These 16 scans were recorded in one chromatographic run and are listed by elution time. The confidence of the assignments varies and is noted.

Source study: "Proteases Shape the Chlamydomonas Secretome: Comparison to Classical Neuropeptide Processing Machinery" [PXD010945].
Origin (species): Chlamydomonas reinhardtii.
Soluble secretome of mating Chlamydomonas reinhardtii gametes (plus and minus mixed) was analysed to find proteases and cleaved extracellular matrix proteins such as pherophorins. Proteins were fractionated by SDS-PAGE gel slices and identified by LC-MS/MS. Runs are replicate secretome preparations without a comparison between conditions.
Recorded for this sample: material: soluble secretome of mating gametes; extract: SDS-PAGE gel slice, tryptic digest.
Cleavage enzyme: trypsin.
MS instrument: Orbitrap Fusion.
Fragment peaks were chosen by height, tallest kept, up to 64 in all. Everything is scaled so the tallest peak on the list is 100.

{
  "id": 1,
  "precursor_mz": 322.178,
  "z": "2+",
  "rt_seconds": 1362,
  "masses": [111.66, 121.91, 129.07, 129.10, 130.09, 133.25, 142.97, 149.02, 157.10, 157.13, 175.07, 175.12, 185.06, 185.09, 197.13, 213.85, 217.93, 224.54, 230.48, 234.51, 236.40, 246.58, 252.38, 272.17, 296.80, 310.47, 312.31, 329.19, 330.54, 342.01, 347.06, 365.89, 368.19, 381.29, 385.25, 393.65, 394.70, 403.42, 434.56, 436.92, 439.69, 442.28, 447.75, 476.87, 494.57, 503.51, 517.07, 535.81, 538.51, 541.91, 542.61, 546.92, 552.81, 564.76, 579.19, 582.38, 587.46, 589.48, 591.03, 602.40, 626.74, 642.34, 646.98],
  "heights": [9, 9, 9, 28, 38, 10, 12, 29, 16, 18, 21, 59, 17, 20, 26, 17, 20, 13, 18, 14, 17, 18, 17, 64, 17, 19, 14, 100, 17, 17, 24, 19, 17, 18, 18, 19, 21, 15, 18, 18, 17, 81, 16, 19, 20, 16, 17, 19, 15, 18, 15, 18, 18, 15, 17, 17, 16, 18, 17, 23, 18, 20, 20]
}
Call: no reliable match

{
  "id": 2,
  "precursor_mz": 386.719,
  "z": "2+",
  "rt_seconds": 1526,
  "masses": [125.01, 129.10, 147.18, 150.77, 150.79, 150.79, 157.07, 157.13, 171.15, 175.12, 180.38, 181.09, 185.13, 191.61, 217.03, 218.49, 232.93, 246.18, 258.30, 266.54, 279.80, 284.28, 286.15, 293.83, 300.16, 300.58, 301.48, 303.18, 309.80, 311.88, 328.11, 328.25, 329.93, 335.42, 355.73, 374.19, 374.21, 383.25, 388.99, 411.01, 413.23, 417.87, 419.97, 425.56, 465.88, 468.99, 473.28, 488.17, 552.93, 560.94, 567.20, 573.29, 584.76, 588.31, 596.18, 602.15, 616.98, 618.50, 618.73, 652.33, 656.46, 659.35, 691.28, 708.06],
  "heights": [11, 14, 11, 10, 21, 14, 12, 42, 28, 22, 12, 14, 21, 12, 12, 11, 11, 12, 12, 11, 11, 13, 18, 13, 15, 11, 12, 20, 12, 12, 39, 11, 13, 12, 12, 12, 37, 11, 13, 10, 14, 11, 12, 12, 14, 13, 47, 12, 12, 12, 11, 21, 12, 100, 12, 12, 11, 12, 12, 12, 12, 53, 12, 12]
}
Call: IADVAAGR
Chance of being right: 95%
Identified fragments: y1 175.12; y3 303.18; y4 374.21; y5 473.28; y6 588.31; y7 659.35; b2 185.13; b3 300.16; y3-NH3 286.15; a2 157.13

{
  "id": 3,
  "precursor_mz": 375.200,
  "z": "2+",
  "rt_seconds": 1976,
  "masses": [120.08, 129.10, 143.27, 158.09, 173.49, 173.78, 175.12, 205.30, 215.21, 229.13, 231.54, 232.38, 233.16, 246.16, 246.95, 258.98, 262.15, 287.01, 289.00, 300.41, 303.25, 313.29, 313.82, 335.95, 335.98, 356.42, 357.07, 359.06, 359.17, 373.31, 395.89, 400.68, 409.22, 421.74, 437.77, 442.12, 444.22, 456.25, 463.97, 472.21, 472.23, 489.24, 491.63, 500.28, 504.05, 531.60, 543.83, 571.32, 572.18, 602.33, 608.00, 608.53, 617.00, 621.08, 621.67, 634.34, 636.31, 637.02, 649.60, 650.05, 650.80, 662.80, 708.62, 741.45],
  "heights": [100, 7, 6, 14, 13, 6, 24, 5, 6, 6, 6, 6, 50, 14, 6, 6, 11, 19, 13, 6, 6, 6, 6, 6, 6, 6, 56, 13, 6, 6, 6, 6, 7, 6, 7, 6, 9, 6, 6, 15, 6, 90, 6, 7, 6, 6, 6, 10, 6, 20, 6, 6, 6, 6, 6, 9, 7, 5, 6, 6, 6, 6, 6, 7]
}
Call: unidentified

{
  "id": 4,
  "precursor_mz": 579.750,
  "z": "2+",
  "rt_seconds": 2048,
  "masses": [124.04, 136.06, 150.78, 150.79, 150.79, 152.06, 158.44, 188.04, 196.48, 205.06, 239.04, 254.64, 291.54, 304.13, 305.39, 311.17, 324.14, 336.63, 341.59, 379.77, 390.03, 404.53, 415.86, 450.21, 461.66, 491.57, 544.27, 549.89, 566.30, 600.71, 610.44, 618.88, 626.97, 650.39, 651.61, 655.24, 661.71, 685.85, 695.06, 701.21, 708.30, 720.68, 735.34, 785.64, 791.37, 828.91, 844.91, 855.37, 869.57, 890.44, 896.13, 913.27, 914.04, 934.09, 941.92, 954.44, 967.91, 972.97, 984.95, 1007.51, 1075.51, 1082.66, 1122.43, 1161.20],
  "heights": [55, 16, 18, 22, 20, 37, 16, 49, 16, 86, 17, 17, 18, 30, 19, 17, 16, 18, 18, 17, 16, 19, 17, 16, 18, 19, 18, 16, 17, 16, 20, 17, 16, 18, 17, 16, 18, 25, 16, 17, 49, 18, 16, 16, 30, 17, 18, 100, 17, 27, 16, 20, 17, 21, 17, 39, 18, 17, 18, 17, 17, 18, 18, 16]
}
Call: no reliable match

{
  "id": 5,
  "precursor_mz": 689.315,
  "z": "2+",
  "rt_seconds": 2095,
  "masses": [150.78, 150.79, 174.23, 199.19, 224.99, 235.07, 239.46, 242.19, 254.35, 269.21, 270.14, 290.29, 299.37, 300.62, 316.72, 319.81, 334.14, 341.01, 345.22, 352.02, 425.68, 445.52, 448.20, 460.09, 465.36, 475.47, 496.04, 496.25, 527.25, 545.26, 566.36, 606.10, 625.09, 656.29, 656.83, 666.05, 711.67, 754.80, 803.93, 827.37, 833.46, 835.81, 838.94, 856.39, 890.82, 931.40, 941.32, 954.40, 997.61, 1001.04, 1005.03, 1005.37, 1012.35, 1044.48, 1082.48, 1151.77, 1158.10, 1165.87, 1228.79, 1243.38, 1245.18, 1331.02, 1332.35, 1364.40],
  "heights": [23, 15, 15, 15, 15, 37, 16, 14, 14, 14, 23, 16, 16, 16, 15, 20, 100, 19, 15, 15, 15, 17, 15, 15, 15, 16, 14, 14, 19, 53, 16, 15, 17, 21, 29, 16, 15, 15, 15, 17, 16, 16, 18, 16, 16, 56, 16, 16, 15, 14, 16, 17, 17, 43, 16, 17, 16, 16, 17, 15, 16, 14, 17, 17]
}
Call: unassigned

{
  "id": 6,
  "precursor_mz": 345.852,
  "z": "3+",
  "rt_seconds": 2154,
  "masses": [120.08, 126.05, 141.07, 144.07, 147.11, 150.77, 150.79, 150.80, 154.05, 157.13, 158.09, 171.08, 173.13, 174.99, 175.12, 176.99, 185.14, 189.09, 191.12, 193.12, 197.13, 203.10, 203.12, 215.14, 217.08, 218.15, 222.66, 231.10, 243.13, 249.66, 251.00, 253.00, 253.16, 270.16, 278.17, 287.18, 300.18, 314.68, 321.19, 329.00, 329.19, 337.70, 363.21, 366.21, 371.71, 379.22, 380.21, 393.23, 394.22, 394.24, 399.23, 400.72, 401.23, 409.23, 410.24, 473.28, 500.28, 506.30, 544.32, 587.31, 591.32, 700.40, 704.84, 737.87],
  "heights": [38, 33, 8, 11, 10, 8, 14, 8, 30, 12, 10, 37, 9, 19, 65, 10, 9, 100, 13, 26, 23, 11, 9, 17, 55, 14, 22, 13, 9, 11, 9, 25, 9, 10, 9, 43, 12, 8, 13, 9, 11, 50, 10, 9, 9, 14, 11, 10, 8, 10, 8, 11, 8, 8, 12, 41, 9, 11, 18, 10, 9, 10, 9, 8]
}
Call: no confident match

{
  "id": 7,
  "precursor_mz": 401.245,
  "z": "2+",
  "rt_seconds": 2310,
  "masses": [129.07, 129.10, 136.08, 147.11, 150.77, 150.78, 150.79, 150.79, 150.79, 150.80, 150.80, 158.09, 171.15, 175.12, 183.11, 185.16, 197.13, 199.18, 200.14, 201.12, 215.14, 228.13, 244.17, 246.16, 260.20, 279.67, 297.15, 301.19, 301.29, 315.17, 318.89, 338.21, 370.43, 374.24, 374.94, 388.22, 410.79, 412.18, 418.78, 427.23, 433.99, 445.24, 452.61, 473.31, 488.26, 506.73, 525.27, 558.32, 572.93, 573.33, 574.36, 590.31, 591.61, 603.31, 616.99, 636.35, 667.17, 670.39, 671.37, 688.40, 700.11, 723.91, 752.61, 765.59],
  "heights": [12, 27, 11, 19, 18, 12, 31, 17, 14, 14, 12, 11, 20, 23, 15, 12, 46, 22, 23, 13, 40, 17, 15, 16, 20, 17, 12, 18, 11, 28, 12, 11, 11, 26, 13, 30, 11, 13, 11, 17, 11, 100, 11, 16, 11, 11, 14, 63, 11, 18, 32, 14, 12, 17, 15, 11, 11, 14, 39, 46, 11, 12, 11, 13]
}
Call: INTVNIK
Chance of being right: 95%
Identified fragments: y1 147.11; y2 260.20; y3 374.24; y4 473.31; y5 574.36; y6 688.40; b2 228.13; y1-H2O 129.10; y6-H2O 670.39; y6-NH3 671.37; b5-NH3 525.27; a2 200.14; a3 301.19; int NTV-H2O 297.15; int NTV 315.17

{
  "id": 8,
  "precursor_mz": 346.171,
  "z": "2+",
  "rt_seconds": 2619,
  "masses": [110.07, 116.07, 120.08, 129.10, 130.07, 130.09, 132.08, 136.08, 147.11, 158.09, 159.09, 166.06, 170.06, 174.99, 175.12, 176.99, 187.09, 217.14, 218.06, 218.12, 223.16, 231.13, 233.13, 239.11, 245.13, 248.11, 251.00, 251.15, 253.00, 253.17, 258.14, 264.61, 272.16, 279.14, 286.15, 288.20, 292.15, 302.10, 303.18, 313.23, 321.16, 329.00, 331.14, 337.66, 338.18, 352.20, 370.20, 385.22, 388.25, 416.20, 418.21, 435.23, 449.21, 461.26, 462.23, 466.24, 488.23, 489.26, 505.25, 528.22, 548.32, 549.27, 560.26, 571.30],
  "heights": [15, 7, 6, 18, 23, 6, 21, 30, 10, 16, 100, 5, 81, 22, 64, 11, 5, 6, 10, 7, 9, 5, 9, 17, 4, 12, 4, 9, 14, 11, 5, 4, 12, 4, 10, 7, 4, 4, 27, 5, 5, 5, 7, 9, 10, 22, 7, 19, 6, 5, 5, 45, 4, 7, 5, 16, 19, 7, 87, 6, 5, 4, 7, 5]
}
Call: no peptide assigned

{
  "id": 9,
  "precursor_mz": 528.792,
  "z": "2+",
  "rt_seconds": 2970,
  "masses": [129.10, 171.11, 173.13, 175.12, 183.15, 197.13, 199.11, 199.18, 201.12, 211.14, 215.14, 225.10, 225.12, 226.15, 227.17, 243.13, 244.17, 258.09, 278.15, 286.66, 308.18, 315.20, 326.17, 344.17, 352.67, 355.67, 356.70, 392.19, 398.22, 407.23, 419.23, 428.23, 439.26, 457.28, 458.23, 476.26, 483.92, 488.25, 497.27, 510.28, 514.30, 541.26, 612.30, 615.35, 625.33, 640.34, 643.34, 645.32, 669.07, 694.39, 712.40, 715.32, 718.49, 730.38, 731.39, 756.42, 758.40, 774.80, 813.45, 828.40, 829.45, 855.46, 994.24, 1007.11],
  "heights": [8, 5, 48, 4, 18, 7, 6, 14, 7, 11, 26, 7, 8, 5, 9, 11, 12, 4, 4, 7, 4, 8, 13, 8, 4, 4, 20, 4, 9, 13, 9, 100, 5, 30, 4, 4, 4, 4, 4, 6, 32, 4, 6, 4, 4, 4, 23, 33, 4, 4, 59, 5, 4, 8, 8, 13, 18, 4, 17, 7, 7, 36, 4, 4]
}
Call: none found

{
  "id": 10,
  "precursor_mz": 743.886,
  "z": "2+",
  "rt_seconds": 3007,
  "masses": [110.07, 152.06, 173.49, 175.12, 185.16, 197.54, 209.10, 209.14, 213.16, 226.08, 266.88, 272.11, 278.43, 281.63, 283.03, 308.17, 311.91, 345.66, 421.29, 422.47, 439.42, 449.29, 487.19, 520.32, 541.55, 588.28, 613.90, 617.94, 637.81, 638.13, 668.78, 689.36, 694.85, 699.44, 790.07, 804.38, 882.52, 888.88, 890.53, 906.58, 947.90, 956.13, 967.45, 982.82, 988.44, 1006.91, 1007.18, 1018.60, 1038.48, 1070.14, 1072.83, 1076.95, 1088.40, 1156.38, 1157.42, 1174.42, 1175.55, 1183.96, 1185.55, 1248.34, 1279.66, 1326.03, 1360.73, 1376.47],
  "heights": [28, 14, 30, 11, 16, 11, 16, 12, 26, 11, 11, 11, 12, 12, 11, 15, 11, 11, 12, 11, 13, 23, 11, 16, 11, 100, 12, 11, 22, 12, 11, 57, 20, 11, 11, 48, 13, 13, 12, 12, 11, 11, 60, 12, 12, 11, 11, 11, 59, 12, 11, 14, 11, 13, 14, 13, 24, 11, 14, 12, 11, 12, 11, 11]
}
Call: none found

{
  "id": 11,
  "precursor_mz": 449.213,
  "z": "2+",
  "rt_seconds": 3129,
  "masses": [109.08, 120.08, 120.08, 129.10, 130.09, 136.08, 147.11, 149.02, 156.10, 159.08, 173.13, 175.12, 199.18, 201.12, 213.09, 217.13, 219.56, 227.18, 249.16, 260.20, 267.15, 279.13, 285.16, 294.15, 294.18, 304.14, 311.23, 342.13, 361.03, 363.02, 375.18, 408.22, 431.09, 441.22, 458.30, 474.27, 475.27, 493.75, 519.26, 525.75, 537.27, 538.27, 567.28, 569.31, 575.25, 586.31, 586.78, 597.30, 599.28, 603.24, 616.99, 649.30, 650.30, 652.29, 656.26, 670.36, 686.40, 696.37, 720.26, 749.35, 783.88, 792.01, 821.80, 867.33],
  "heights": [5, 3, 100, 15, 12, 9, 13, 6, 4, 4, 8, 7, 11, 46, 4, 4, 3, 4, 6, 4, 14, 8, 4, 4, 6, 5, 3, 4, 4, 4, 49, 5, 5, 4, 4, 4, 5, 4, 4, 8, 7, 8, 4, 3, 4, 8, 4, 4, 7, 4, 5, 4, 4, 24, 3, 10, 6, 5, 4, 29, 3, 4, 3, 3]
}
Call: no peptide assigned

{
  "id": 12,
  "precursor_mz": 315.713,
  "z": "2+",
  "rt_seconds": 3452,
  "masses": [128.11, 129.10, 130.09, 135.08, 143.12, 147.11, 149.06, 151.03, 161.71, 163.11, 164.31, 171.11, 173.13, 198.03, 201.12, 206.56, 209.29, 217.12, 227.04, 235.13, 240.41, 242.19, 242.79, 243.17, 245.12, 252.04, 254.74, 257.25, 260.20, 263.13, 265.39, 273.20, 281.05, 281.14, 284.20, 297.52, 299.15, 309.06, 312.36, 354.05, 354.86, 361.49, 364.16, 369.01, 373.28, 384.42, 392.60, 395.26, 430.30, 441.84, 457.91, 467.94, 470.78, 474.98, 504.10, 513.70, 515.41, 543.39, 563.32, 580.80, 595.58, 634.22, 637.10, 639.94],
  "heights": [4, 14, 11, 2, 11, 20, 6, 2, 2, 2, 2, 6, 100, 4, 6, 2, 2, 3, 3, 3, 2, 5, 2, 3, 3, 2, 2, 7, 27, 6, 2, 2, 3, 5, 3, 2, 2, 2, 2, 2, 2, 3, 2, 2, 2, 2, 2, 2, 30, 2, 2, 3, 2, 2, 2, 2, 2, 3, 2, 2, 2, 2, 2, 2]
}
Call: no peptide assigned

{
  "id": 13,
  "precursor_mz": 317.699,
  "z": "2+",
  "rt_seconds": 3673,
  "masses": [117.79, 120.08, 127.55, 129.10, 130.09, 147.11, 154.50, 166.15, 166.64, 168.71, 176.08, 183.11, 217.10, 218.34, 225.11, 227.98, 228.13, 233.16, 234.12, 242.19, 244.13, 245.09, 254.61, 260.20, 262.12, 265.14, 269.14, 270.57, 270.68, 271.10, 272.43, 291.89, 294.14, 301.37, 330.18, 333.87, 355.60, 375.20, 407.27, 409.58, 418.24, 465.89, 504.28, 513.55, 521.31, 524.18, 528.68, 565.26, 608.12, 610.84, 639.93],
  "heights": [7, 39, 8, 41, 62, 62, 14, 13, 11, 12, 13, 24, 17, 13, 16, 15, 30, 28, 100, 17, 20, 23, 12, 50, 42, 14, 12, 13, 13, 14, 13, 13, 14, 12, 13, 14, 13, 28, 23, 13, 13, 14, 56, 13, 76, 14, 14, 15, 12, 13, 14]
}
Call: unassigned

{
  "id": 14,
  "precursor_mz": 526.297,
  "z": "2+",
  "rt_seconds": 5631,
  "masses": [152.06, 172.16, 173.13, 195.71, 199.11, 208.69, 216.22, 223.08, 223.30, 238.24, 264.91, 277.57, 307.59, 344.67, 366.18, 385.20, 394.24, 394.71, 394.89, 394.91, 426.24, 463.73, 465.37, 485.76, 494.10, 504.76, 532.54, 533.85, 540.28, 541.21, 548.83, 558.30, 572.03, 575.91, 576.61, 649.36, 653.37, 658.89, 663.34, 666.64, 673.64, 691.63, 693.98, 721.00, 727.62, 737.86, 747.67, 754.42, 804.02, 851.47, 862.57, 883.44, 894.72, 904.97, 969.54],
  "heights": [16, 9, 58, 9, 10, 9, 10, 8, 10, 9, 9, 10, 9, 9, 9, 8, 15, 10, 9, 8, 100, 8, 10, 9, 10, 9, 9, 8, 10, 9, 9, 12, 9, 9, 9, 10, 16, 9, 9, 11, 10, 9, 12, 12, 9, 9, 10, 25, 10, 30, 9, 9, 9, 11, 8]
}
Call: unidentified

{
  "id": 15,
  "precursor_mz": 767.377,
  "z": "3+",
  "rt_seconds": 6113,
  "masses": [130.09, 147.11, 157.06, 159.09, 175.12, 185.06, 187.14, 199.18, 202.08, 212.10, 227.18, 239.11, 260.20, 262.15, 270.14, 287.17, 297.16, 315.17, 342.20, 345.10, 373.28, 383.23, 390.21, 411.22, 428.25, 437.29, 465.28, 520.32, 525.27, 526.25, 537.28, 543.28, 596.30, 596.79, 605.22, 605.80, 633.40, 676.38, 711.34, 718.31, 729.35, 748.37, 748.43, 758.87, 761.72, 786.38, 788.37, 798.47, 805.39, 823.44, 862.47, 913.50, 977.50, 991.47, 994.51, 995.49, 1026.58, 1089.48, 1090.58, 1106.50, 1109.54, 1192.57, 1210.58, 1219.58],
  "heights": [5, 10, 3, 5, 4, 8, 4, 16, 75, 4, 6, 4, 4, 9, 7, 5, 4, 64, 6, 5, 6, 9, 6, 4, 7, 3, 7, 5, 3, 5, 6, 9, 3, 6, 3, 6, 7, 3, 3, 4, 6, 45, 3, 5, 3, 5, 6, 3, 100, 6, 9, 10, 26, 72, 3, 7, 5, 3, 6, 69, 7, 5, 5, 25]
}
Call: no reliable match

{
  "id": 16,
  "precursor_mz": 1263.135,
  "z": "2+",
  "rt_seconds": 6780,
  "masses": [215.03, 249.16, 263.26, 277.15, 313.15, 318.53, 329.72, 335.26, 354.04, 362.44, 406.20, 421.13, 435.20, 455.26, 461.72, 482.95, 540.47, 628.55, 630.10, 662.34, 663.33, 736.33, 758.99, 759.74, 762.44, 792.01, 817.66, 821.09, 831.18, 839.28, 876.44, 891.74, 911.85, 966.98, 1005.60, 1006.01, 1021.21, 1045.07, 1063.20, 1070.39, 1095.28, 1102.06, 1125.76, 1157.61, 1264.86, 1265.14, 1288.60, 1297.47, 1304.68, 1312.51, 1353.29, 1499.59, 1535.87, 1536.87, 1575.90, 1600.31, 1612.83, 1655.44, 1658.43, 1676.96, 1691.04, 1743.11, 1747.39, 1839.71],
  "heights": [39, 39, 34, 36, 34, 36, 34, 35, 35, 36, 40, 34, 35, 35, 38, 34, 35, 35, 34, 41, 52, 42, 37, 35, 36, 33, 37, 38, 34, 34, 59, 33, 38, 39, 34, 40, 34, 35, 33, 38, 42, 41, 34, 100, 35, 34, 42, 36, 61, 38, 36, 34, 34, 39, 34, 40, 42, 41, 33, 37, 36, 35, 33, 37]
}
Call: no peptide assigned